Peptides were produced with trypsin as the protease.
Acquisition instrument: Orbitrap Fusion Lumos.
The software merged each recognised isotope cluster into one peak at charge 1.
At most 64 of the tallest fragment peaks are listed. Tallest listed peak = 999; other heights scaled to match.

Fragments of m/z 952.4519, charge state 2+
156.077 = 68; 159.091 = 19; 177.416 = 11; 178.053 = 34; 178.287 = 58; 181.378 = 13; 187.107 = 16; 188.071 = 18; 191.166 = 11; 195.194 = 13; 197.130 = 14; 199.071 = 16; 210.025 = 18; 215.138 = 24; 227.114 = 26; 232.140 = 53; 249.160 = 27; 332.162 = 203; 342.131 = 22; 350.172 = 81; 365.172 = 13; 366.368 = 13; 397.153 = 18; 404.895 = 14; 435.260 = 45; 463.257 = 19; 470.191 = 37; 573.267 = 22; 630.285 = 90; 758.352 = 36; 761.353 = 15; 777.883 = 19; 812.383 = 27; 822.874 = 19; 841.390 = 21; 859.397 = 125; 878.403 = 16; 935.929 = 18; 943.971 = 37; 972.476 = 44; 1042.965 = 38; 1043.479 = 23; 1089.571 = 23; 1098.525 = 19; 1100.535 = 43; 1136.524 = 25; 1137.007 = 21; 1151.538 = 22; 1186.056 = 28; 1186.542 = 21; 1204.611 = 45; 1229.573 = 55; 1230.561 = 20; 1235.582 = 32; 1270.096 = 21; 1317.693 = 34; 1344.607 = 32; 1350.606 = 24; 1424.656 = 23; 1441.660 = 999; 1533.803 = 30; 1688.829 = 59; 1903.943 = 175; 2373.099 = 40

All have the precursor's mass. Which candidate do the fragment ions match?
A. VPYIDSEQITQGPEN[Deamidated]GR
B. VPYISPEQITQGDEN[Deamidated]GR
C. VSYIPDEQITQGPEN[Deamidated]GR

Final answer: C, VSYIPDEQITQGPEN[Deamidated]GR. Matched b and y ions by option: 9 for A, 3 for B and 14 for C.

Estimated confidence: 95%
What each peak is: {"232.140": "y2", "573.267": "y5", "630.285": "y6", "758.352": "y7", "859.397": "y8", "972.476": "y9", "1100.535": "y10", "1229.573": "y11", "1344.607": "y12", "1441.660": "y13", "777.883": "y14^2", "187.107": "b2", "350.172": "b3", "463.257": "b4", "841.390": "y8-18", "1424.656": "y13-17", "332.162": "b3-18", "435.260": "a4", "197.130": "internal-IT-18", "215.138": "internal-IT", "342.131": "internal-PDE", "470.191": "internal-PDEQ"}